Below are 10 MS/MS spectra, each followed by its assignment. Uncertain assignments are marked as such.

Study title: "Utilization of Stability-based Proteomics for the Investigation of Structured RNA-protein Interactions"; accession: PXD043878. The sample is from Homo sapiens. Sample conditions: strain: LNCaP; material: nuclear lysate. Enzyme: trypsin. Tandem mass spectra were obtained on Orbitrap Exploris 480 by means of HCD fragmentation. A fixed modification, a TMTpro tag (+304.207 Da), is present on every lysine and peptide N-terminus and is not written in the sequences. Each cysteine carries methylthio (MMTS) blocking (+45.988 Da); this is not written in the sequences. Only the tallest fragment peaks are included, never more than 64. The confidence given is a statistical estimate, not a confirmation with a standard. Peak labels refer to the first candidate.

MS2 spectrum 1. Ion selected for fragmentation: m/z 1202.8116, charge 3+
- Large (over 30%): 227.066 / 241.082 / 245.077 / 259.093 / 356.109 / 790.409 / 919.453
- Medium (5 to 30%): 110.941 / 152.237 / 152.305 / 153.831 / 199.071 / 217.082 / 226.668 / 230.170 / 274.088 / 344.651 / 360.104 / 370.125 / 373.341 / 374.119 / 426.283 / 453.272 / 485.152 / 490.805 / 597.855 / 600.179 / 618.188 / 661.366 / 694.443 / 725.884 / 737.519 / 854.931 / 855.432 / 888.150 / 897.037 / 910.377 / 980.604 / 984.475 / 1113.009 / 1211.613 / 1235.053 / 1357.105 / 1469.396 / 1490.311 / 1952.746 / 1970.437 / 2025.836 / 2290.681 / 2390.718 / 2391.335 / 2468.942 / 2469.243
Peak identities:
b1 +K 737.519
b2 2+ +N 426.283
b3 +E 980.604
b3 2+ 490.805
b6 2+ +PED 661.366
b7 2+ +E 725.884
b8 2+ +E 790.409
b9 2+ +E 854.931
b10 2+ +E 919.453
b13 2+ +EEE 1113.009
b15 2+ +ED 1235.053
y2-H2O 245.077
y3-H2O 360.104
y5-H2O 618.188
internal EDE-H2O 356.109
internal EDE 374.119
b9 2+ 13C 855.432
Proposed sequence: KNEPEDEEEEEEEEDEDEEEEDED
Certainty: 90%
Modified residues: only the fixed ones

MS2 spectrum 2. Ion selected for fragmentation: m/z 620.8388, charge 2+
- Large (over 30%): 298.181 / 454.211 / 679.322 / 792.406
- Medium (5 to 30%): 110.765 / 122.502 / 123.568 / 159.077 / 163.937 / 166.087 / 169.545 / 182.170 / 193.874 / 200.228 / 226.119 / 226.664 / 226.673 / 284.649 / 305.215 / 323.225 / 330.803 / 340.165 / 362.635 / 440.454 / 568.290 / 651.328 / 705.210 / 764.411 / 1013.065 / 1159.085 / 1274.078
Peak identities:
y1 +F 166.087
b1 +C 454.211
b3 +PQ 679.322
b4 +I 792.406
a3 651.328
a4 764.411
whole tag 305.215
Proposed sequence: CPQIVIAF
Certainty: 95%
Modified residues: only the fixed ones

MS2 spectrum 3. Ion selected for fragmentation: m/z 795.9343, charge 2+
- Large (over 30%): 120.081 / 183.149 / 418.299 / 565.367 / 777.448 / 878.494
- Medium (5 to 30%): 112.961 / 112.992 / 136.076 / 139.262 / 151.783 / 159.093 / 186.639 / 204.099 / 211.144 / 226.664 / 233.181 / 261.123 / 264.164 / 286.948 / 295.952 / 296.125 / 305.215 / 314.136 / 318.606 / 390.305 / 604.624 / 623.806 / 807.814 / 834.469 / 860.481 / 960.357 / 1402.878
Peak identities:
y2 +AN 204.099
b1 +L 418.299
b2 +F 565.367
b4 +PD 777.448
b5 +T 878.494
b5-H2O 860.481
a1 390.305
internal PL-CO 183.149
internal PL 211.144
internal PDT-H2O 296.125
internal PDT 314.136
immonium F 120.081
whole tag 305.215
Proposed sequence: LFPDTPLALDAN
Certainty: 80%

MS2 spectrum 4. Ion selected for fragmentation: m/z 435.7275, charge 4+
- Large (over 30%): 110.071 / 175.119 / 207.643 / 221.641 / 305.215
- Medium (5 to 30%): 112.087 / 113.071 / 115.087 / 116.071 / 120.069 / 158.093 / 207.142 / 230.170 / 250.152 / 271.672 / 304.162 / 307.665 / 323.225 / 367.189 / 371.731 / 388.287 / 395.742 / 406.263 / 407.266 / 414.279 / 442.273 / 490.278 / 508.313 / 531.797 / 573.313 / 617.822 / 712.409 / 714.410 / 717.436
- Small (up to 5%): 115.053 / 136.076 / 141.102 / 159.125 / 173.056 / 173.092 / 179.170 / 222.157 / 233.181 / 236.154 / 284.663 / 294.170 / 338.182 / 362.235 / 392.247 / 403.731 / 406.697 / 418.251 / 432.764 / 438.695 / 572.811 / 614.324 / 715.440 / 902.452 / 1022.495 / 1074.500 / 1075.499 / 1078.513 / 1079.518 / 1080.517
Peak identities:
y1 +R 175.119
y2 +E 304.162
y4 2+ +QK 432.764
y5 2+ +D 490.278
b1 +H 442.273
b1 2+ 221.641
b2 2+ +G 250.152
b3 +D 614.324
b3 2+ 307.665
b5 2+ +M[+15.9949]D 438.695
y1-NH3 158.093
a1 414.279
immonium H 110.071
immonium R-NH3 112.087
whole tag 305.215
Proposed sequence: HGDM[+15.9949]DQKER
Certainty: 99%
Modified residues: oxidation on M4

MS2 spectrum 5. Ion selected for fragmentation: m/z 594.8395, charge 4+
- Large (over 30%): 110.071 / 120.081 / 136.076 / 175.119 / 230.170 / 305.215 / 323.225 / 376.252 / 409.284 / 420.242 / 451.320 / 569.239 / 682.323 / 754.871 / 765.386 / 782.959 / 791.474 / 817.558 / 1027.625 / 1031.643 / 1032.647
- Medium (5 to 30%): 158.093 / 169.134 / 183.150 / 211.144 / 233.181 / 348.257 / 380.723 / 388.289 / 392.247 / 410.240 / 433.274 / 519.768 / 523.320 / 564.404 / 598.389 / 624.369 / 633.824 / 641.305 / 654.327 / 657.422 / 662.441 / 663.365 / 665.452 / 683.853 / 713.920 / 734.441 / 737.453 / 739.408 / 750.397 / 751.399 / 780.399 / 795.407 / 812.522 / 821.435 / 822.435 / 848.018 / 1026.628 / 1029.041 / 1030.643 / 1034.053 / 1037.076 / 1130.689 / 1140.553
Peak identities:
y1 +R 175.119
y4 +KPL 817.558
y4 2+ 409.284
y7 +PTD 1130.689
y11 2+ 791.474
y12 2+ +L 848.018
b1 +D 420.242
b2 +C 569.239
b3 +I 682.323
b4 +L 795.407
b11 2+ 780.399
y1-NH3 158.093
y10-NH3 2+ 734.441
y11-NH3 2+ 782.959
a1 392.247
a3 654.327
whole tag 305.215
Proposed sequence: DCILPPTRPTDKPLR
Certainty: 99%
Modified residues: only the fixed ones

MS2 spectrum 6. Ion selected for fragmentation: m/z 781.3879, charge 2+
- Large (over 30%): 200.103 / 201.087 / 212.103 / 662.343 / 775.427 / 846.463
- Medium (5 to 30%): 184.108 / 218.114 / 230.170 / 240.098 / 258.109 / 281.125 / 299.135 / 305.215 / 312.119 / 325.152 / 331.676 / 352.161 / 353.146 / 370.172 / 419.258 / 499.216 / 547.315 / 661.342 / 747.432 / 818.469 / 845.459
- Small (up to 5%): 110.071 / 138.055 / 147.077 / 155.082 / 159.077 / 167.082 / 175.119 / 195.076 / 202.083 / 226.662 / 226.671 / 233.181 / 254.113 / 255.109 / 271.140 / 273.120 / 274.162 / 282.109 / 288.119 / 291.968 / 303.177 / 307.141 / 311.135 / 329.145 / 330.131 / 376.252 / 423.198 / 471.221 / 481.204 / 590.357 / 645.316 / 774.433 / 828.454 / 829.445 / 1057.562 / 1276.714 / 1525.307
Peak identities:
y2 +QA 218.114
b1 +N 419.258
b2 +Q 547.315
b3 +D 662.343
b4 +L 775.427
b5 +A 846.463
b7 +PN 1057.562
y2-H2O 200.103
y2-NH3 201.087
y3-H2O 329.145
y3-NH3 330.131
b3-NH3 645.316
b5-H2O 828.454
b5-NH3 829.445
a4 747.432
a5 818.469
internal SA 159.077
internal PN-CO 184.108
internal NS 202.083
internal PN 212.103
internal EQ-H2O 240.098
internal NSA-H2O 255.109
internal EQ 258.109
internal NSA 273.120
internal PNS-H2O 281.125
internal SAE 288.119
internal PNS 299.135
internal APNS 370.172
internal PNSAE 499.216
whole tag 305.215
Proposed sequence: NQDLAPNSAEQA
Certainty: 99%
Modified residues: only the fixed ones

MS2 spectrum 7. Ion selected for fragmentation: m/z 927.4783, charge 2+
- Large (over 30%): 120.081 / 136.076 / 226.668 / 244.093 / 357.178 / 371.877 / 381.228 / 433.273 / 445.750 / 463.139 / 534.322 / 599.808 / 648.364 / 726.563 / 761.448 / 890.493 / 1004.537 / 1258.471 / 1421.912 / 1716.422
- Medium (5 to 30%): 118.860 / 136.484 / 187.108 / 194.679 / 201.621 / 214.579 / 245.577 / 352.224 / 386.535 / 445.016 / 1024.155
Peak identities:
b1 +Q 433.273
b2 +T 534.322
b3 +N 648.364
b4 +L 761.448
b5 +E 890.493
b6 +N 1004.537
internal NLE 357.178
immonium F 120.081
Proposed sequence: QTNLENLDQAFSVA
Certainty: 85%
Modified residues: only the fixed ones

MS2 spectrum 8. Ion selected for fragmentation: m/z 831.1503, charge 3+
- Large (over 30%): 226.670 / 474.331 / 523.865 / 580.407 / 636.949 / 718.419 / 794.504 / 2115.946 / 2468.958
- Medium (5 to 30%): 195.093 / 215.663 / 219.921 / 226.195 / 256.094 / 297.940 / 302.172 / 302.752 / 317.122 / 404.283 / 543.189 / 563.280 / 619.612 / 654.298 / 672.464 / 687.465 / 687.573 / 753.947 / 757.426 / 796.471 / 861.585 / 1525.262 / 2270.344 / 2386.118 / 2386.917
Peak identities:
b3 2+ +KPL 474.331
b4 2+ +V 523.865
b5 2+ +I 580.407
b6 2+ +I 636.949
b7 2+ +A 672.464
b9 2+ +ED 794.504
y3-H2O 302.172
Proposed sequence: KPLVIIAEDVDGEALSTL
Certainty: 90%
Modified residues: only the fixed ones

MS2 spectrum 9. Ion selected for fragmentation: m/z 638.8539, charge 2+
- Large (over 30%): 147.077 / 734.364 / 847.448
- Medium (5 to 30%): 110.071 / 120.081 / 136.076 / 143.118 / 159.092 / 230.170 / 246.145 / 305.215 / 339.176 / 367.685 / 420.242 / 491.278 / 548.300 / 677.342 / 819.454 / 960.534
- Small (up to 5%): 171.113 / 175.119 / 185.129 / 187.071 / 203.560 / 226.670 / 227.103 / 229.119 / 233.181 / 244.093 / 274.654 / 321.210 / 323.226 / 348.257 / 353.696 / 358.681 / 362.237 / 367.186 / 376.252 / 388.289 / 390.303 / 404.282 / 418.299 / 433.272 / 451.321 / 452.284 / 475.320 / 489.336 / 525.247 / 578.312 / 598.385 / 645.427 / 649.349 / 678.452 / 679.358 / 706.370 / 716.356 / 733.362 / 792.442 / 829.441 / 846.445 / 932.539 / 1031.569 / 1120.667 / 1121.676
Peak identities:
y1 +Q 147.077
y2 +V 246.145
b1 +D 420.242
b2 +A 491.278
b3 +G 548.300
b4 +E 677.342
b5 +G 734.364
b6 +L 847.448
b7 +L 960.534
b8 +A 1031.569
y2-NH3 229.119
b5-H2O 716.356
b6-H2O 829.441
a4 649.349
a5 706.370
a6 819.454
a7 932.539
internal GL-CO 143.118
internal GL 171.113
internal LA 185.129
internal GE 187.071
internal GEG 244.093
whole tag 305.215
Proposed sequence: DAGEGLLAVQ
Certainty: 99%
Modified residues: only the fixed ones

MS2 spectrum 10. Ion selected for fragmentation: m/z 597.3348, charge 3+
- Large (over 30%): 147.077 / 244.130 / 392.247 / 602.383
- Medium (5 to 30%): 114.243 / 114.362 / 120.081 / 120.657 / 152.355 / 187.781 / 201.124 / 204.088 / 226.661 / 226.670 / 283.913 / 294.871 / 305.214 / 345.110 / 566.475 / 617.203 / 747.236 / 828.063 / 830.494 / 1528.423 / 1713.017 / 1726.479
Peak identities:
y1 +Q 147.077
y2 +P 244.130
b1 +S 392.247
b3 +PL 602.383
b5 +LD 830.494
immonium F 120.081
whole tag 305.214
Proposed sequence: SPLLDQVQTFLPQ
Certainty: 85%
Modified residues: only the fixed ones